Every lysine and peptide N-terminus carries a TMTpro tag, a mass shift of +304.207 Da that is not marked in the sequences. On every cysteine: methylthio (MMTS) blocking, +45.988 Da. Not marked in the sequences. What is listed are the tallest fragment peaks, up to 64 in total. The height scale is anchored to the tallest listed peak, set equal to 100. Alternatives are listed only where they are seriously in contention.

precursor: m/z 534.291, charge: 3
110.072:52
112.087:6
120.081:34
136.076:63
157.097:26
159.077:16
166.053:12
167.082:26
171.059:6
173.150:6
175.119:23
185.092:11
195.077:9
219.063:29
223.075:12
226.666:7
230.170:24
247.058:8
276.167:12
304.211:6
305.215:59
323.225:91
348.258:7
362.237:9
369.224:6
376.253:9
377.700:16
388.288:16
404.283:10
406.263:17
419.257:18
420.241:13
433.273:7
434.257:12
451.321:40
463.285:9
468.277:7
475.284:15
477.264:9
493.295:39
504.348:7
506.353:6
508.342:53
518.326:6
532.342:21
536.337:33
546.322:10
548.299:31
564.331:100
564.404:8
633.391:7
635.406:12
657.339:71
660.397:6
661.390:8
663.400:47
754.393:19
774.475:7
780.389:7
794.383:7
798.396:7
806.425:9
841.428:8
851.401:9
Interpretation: TSAVPSPCGK
Probability: 99%
Calculated mass: 1599.8610 Da | Bonds covered: 9 of 9 | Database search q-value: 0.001 | Taxon: Homo sapiens | Neutral mass: 1599.851 Da | Order not shown by the fragments: none
Marked peaks:
- 305.215: cleaved tag
- 377.700: y4++
- 406.263: b1
- 451.321: y1
- 475.284: b2-H2O
- 493.295: b2
- 508.342: y2
- 536.337: a3
- 546.322: b3-H2O
- 564.331: b3
- 635.406: a4
- 657.339: y3
- 663.400: b4
- 754.393: y4
- 841.428: y5

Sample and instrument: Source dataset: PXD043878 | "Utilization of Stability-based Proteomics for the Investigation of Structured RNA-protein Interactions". The analysed material came from Homo sapiens. Sample conditions: strain: LNCaP; material: nuclear lysate. The peptides result from digestion with trypsin. Mass spectrometer Orbitrap Exploris 480, fragmentation HCD.